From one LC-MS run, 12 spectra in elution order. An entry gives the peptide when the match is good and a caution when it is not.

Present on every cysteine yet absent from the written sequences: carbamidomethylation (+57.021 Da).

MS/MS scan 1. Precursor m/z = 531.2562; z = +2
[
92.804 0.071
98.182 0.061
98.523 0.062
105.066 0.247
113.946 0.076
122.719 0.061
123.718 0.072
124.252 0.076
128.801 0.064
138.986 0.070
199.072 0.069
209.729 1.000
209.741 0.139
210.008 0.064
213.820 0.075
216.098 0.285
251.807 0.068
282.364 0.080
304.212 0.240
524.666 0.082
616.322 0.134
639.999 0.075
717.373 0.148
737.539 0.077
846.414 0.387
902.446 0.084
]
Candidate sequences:
1. SQETGPMGVR	strong, 90%
Fragment annotation: b2-NH3 = 199.07 | b2 = 216.10 | y6 = 616.32 | y7 = 717.37 | y8 = 846.41

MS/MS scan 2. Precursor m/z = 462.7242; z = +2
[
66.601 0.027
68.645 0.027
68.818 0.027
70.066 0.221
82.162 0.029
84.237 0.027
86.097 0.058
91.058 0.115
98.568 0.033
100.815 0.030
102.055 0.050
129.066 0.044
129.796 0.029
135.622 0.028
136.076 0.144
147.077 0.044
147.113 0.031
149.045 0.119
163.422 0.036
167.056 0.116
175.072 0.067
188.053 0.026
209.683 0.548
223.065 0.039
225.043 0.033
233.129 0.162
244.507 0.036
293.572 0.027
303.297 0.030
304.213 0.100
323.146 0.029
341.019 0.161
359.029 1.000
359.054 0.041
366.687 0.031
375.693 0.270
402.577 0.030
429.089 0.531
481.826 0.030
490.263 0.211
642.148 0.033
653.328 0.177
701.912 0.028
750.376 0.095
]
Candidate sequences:
1. SSPYSIDR	strong, 90%
Fragment annotation: Imm-P = 70.07 | Imm-L/I = 86.10 | Imm-Y = 136.08 | a2 = 147.08 | b2 = 175.07 | y6-H2O++ = 366.69 | y6++ = 375.69 | y4 = 490.26 | y5 = 653.33 | y6 = 750.38

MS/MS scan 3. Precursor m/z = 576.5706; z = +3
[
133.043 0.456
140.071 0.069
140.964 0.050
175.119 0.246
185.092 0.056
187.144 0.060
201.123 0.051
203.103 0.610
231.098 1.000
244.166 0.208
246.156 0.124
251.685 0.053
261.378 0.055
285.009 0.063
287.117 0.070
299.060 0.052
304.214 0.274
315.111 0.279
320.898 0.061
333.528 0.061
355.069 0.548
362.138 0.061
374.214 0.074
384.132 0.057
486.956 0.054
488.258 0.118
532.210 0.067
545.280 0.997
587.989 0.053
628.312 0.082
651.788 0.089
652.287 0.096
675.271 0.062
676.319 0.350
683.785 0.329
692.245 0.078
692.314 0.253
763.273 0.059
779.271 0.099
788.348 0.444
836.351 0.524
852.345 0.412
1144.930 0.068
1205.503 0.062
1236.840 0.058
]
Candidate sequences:
1. TEMPGCSLCM[Oxidation]GNQAR	strong, 95%
Fragment annotation: Imm-C(cam) = 133.04 | y1 = 175.12 | SL internal = 201.12 | a2 = 203.10 | b2 = 231.10 | y2 = 246.16 | PGC internal = 315.11 | b3 = 362.14 | y3 = 374.21 | y4 = 488.26 | y5 = 545.28 | y6-CH4SO = 628.31 | y12-CH4SO++ = 651.79 | y12-CH4SO++ iso1 = 652.29 | y12-NH3++ = 675.27 | y12++ = 683.79 | y6 = 692.31 | b7 = 763.27 | y7-CH4SO = 788.35 | y7 = 852.35

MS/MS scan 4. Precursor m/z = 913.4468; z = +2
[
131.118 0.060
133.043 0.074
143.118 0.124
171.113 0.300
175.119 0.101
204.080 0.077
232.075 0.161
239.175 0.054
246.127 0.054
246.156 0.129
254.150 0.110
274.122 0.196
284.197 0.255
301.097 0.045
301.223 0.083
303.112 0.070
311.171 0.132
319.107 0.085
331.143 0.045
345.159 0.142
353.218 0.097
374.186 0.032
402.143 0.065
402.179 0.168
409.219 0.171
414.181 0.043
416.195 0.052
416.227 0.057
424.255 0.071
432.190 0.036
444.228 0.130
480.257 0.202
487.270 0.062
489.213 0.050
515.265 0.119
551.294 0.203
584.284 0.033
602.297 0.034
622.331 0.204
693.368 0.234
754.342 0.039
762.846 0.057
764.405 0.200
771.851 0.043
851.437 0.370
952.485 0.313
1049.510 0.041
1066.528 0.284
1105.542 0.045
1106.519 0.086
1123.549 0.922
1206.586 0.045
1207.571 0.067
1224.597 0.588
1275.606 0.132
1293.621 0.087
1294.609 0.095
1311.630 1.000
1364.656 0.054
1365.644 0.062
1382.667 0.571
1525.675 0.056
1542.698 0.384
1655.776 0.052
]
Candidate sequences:
1. AVICASTGNTSAAAAAYAR	very strong, 99%
Fragment annotation: Imm-C(cam) = 133.04 | a2 = 143.12 | b2 = 171.11 | y1 = 175.12 | CA-CO internal = 204.08 | CA internal = 232.08 | IC-CO internal = 246.13 | y2 = 246.16 | IC internal = 274.12 | b3 = 284.20 | CAS-H2O internal = 301.10 | CAS internal = 319.11 | ICA internal = 345.16 | y3 = 409.22 | ICAS internal = 432.19 | b4 = 444.23 | y4 = 480.26 | a5 = 487.27 | b5 = 515.27 | y5 = 551.29 | b6-H2O = 584.28 | b6 = 602.30 | y6 = 622.33 | y7 = 693.37 | y16-H2O++ = 762.85 | y8 = 764.41 | y16++ = 771.85 | y9 = 851.44 | y10 = 952.49 | y11-NH3 = 1049.51 | y11 = 1066.53 | y12-H2O = 1105.54 | y12-NH3 = 1106.52 | y12 = 1123.55 | y13-H2O = 1206.59 | y13-NH3 = 1207.57 | y13 = 1224.60 | b14 = 1275.61 | y14-H2O = 1293.62 | y14-NH3 = 1294.61 | y14 = 1311.63 | y15-H2O = 1364.66 | y15-NH3 = 1365.64 | y15 = 1382.67 | y16-NH3 = 1525.68 | y16 = 1542.70 | y17 = 1655.78

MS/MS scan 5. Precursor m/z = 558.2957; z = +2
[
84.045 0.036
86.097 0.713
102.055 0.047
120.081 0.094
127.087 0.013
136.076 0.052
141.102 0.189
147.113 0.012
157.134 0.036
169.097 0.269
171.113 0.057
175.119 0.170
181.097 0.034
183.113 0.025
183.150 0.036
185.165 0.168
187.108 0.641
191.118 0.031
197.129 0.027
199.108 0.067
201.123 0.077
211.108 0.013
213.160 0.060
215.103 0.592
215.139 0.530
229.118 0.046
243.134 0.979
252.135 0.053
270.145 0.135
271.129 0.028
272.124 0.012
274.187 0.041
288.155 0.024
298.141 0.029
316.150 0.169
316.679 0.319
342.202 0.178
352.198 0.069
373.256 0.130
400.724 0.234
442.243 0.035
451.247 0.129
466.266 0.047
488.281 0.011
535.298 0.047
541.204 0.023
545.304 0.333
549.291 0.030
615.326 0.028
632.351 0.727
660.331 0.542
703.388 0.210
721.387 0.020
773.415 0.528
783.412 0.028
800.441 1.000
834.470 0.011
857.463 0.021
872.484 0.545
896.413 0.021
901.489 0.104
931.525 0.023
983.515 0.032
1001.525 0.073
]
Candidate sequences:
1. DVTPAPFNVR	very strong, 99%
Fragment annotation: Imm-F = 120.08 | PA-CO internal = 141.10 | PA internal = 169.10 | TP-CO internal = 171.11 | y1 = 175.12 | TP-H2O internal = 181.10 | VT-H2O internal = 183.11 | a2 = 187.11 | TP internal = 199.11 | VT internal = 201.12 | b2 = 215.10 | TPA-H2O internal = 252.14 | TPA internal = 270.15 | y2 = 274.19 | a3 = 288.16 | b3-H2O = 298.14 | b3 = 316.15 | y5++ = 316.68 | y6++ = 352.20 | y7++ = 400.72 | y8-H2O++ = 442.24 | y8++ = 451.25 | y4 = 535.30 | precursor-H2O++ = 549.29 | y5-NH3 = 615.33 | y5 = 632.35 | y6 = 703.39 | y7-NH3 = 783.41 | y7 = 800.44 | y8 = 901.49
Probable second peptide in the scan: LEVLDGDVVR [z=2] - b2 = 243.13 | b3 = 342.20 | y3 = 373.26 | y4 = 488.28 | y5 = 545.30 | y6 = 660.33 | y7 = 773.42 | y8 = 872.48 | y9 = 1001.53

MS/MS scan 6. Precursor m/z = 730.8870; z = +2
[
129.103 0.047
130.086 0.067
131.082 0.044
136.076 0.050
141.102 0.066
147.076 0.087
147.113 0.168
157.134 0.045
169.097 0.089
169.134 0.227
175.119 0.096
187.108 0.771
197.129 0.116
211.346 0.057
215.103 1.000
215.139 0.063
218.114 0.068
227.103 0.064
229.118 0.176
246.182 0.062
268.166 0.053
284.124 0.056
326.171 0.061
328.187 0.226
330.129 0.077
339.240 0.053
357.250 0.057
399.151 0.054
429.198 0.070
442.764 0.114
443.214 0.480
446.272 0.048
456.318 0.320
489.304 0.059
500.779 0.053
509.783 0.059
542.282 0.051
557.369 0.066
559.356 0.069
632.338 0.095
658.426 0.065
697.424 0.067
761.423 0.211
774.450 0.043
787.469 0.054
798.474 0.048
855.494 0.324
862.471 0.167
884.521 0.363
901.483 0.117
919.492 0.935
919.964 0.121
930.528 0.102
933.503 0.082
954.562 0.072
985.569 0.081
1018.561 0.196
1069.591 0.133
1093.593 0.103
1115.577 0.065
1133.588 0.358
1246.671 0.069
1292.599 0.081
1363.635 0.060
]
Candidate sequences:
1. DVIDVGTGM[Oxidation]TPLVK	very strong, 99%
Fragment annotation: y1-H2O = 129.10 | y1-NH3 = 130.09 | y1 = 147.11 | a2 = 187.11 | b2 = 215.10 | ID internal = 229.12 | y2 = 246.18 | b3 = 328.19 | b4 = 443.21 | y4 = 456.32 | y10-H2O++ = 500.78 | y10++ = 509.78 | b5 = 542.28 | y5 = 557.37 | y7-CH4SO = 697.42 | y7 = 761.42 | y8-CH4SO = 798.47 | y9-CH4SO = 855.49 | y8 = 862.47 | y9-H2O = 901.48 | y9 = 919.49 | y10-CH4SO = 954.56 | y10 = 1018.56 | y11-CH4SO = 1069.59 | y11-H2O = 1115.58 | y11 = 1133.59 | y12 = 1246.67

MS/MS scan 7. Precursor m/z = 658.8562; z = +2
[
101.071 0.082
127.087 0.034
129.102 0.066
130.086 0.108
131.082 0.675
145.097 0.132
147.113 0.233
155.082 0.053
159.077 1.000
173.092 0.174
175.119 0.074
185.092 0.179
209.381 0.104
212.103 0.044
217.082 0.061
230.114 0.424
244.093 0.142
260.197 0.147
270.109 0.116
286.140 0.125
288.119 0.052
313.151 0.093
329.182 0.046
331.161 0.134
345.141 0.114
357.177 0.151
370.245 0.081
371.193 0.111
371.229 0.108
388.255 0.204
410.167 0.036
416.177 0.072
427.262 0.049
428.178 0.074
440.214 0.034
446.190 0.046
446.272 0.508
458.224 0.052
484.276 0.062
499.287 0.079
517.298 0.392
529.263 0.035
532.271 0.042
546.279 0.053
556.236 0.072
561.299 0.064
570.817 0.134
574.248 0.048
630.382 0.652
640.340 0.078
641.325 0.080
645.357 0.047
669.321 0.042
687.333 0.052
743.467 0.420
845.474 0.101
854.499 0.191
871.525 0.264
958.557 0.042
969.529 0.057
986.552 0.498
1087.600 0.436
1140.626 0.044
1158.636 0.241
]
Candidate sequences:
1. SAATDQILEQLK	very strong, 99%
Fragment annotation: Imm-Q = 101.07 | y1-H2O = 129.10 | y1-NH3 = 130.09 | a2 = 131.08 | AT-CO internal = 145.10 | y1 = 147.11 | AT-H2O internal = 155.08 | b2 = 159.08 | AT internal = 173.09 | b3-H2O = 212.10 | TD internal = 217.08 | b3 = 230.11 | DQ internal = 244.09 | y2 = 260.20 | ATD-H2O internal = 270.11 | ATD internal = 288.12 | b4-H2O = 313.15 | b4 = 331.16 | TDQ internal = 345.14 | DQI internal = 357.18 | y3-H2O = 370.25 | LEQ internal = 371.19 | y3-NH3 = 371.23 | y3 = 388.26 | ATDQ internal = 416.18 | y7-H2O++ = 427.26 | b5-H2O = 428.18 | b5 = 446.19 | TDQI internal = 458.22 | QILE internal = 484.28 | y4-H2O = 499.29 | y4 = 517.30 | b6-H2O = 556.24 | y10-H2O++ = 570.82 | b6 = 574.25 | y5 = 630.38 | b7-H2O = 669.32 | b7 = 687.33 | y6 = 743.47 | y7-NH3 = 854.50 | y7 = 871.53 | y8-NH3 = 969.53 | y8 = 986.55 | y9 = 1087.60 | y10-H2O = 1140.63 | y10 = 1158.64

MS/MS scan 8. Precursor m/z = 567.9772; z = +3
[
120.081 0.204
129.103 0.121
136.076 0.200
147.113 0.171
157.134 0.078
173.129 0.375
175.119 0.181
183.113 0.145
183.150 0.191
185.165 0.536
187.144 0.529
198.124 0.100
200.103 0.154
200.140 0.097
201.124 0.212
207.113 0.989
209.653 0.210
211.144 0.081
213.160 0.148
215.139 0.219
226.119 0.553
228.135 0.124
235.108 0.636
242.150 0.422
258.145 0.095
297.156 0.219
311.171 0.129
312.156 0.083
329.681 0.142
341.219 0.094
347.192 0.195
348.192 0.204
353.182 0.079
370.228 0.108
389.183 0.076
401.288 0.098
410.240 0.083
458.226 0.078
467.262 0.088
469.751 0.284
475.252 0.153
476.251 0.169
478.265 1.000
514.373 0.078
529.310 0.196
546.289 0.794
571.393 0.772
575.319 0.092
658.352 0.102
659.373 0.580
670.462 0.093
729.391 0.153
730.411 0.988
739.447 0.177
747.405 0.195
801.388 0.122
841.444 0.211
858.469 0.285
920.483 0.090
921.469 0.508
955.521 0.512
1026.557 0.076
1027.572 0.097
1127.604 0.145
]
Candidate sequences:
1. SFLQVTAPQAIAQAEK	very strong, 99%
Fragment annotation: Imm-F = 120.08 | y1-H2O = 129.10 | y1 = 147.11 | VT-CO internal = 173.13 | VT-H2O internal = 183.11 | PQ-CO internal = 198.12 | QA internal = 200.10 | QV-CO internal = 200.14 | VT internal = 201.12 | a2 = 207.11 | PQ internal = 226.12 | QV internal = 228.14 | b2 = 235.11 | LQ internal = 242.15 | y2-H2O = 258.15 | APQ internal = 297.16 | LQV internal = 341.22 | y3 = 347.19 | b3 = 348.19 | PQAI internal = 410.24 | y4-NH3 = 458.23 | y9-NH3++ = 469.75 | y4 = 475.25 | b4 = 476.25 | y9++ = 478.27 | y5 = 546.29 | b5 = 575.32 | b6-H2O = 658.35 | y6 = 659.37 | b7-H2O = 729.39 | y7 = 730.41 | b7 = 747.41 | y8-NH3 = 841.44 | y8 = 858.47 | y9 = 955.52 | y10 = 1026.56 | y11 = 1127.60
Probable second peptide in the scan: TLEEGM[Oxidation]AGDNVGLLLR [z=3] - y1 = 175.12 | b2 = 215.14 | y3 = 401.29 | y4 = 514.37 | y5 = 571.39 | y6 = 670.46

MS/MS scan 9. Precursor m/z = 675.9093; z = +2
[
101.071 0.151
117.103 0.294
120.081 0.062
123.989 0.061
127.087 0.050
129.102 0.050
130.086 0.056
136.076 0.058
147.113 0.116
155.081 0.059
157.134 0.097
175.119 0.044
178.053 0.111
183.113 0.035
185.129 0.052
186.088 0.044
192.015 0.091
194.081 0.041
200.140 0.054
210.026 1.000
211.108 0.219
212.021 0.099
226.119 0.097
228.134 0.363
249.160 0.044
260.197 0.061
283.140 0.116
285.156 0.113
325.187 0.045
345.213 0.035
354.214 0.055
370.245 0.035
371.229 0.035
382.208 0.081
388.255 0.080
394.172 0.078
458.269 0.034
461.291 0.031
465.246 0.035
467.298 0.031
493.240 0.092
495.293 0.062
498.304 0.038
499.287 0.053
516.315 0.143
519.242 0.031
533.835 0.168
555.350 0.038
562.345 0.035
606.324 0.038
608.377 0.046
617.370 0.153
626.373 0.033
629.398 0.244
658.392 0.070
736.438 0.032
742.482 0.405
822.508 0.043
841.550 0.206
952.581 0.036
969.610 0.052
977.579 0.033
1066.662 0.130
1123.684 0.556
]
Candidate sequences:
1. VQGPQVLLQQLK	very strong, 99%
Fragment annotation: Imm-Q = 101.07 | GP-CO internal = 127.09 | y1-H2O = 129.10 | y1-NH3 = 130.09 | y1 = 147.11 | GP internal = 155.08 | QG internal = 186.09 | a2 = 200.14 | b2-NH3 = 211.11 | PQ internal = 226.12 | b2 = 228.13 | y2 = 260.20 | QGP internal = 283.14 | b3 = 285.16 | PQV internal = 325.19 | a4 = 354.21 | y3-H2O = 370.25 | y3-NH3 = 371.23 | b4 = 382.21 | y3 = 388.26 | b5-NH3 = 493.24 | y4-H2O = 498.30 | y4-NH3 = 499.29 | y4 = 516.32 | y9++ = 533.84 | y10++ = 562.35 | y11++ = 626.37 | y5 = 629.40 | y6 = 742.48 | y7 = 841.55 | y8-NH3 = 952.58 | y8 = 969.61 | y9 = 1066.66 | y10 = 1123.68

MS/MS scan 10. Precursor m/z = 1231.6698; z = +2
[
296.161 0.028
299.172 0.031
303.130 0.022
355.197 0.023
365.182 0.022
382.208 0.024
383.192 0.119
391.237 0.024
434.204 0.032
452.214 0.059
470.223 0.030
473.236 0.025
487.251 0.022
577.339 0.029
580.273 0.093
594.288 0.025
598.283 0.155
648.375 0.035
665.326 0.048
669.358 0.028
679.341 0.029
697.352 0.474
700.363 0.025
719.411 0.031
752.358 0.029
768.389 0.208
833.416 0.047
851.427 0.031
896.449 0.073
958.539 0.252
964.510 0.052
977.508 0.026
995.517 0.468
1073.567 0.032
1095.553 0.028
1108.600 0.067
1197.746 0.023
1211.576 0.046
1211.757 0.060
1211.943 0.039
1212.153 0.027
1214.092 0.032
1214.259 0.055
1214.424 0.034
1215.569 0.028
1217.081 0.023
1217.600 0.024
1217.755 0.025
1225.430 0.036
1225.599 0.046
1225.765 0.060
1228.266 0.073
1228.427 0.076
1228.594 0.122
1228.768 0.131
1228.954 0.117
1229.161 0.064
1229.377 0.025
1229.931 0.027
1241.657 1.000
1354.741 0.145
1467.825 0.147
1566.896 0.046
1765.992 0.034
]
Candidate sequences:
1. [Gln->pyro-Glu]-QLASSQVAQVLIPADPAAAASVLMK	very strong, 99%
Fragment annotation: b3 = 296.16 | QVA internal = 299.17 | SSQ internal = 303.13 | a4 = 355.20 | b4-H2O = 365.18 | PAAAA internal = 382.21 | b4 = 383.19 | y3 = 391.24 | b5-H2O = 452.21 | b5 = 470.22 | y5 = 577.34 | b6-H2O = 580.27 | b6 = 598.28 | y6 = 648.38 | y14-NH3++ = 669.36 | b7-H2O = 679.34 | b7 = 697.35 | y7 = 719.41 | b8 = 768.39 | b9 = 896.45 | y10 = 958.54 | b10-H2O = 977.51 | b10 = 995.52 | y11 = 1073.57 | b11 = 1108.60 | y13 = 1241.66 | y14 = 1354.74 | y15 = 1467.83 | y16 = 1566.90 | y18 = 1765.99

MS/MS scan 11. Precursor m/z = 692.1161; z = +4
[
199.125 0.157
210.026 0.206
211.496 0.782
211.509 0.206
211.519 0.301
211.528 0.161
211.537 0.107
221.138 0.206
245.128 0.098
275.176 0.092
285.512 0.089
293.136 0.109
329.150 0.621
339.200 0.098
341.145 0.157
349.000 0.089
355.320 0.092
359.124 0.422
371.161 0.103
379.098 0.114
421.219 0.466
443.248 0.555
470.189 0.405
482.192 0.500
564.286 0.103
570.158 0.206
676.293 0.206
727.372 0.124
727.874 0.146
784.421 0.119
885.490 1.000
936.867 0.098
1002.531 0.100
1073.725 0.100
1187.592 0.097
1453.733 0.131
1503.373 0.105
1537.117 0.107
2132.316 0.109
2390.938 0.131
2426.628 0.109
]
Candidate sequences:
1. DGIDFQPITVLLPGGEEVPFFFTVK	weak, 60%
2. none of these	weak, 40%
Fragment annotation: PGGE internal = 341.15 | y7++ = 443.25 | PGGEE internal = 470.19 | b6 = 676.29 | y13++ = 727.37 | y13++ iso1 = 727.87 | y7 = 885.49 | y13 = 1453.73

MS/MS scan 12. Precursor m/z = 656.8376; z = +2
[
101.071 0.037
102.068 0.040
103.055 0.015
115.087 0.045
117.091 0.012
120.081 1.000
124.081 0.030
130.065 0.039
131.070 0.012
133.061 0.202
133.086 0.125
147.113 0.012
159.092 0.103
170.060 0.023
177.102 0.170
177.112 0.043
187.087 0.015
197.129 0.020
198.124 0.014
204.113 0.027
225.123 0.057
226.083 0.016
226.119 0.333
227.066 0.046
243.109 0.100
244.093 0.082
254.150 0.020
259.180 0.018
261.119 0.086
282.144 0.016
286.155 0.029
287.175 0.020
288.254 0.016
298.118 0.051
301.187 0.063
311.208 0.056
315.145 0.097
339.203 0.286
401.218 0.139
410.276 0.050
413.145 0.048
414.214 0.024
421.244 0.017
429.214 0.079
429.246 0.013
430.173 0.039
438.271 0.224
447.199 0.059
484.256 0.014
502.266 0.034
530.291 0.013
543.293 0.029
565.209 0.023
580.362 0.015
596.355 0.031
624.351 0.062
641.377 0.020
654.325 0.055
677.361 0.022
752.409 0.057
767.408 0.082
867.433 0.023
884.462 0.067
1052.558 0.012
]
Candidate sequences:
1. QLPVWGDGSPTR	moderate, 65%
2. none of these	very weak, 35%
Fragment annotation: a1 = 101.07 | Imm-W = 159.09 | b2-NH3 = 225.12 | a3 = 311.21 | b3 = 339.20 | a4 = 410.28 | b4-NH3 = 421.24 | b4 = 438.27 | a5 = 596.36 | b5 = 624.35

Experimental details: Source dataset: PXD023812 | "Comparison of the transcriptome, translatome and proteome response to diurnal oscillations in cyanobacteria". Organism(s): Synechocystis sp. PCC 6803 substr. GT-I. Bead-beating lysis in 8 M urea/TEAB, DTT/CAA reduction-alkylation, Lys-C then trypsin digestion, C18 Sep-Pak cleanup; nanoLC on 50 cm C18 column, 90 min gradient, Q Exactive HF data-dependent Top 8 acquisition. Peptides were produced with trypsin as the protease. Data were collected with HCD fragmentation on Q Exactive HF.